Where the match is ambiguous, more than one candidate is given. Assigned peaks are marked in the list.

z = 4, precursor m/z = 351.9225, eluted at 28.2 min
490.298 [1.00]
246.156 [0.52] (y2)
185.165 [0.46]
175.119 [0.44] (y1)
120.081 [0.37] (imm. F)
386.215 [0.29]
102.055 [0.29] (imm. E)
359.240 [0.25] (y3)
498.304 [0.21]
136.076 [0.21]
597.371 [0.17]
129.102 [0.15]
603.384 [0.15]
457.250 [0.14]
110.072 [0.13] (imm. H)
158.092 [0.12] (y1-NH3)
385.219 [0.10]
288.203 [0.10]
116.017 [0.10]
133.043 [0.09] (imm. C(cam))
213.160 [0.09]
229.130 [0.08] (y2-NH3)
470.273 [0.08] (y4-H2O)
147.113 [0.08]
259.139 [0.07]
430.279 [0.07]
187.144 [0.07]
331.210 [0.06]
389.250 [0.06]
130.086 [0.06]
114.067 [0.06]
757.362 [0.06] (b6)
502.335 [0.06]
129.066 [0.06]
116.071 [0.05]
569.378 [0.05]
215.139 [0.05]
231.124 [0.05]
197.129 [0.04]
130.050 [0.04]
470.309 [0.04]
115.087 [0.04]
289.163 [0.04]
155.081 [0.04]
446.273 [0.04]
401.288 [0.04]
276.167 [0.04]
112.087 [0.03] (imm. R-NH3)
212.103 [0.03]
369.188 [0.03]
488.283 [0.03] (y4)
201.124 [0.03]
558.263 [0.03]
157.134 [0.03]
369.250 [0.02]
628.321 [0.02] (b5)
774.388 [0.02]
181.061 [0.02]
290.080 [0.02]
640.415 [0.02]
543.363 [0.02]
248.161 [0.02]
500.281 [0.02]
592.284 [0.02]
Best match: KHNTFEC(cam)ELAR - 99%
Formula: C59H93N19O19S
Theoretical neutral mass: 1403.6616 Da
Precursor mass error: -0.5 ppm
Matched intensity: 35%
Bonds covered: 6 of 10
From protein: Spectrin beta chain (A0A3Q0KNV9)
Location: 1855-1865
Species: Schistosoma mansoni
Observed mass: 1403.661 Da
Residues the ladder does not order: K1-F5
Probably mixed in: LRDLVAPNR (3+, m/z 351.88): y2 289.163, b3 385.219, y3 386.215, y4 457.250, b4 498.304, b5 597.371

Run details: Species of origin: Schistosoma mansoni. Experimental condition: material: esophageal fragment; time: adult, 45 days after mouse infection. Protein digestion was performed with trypsin.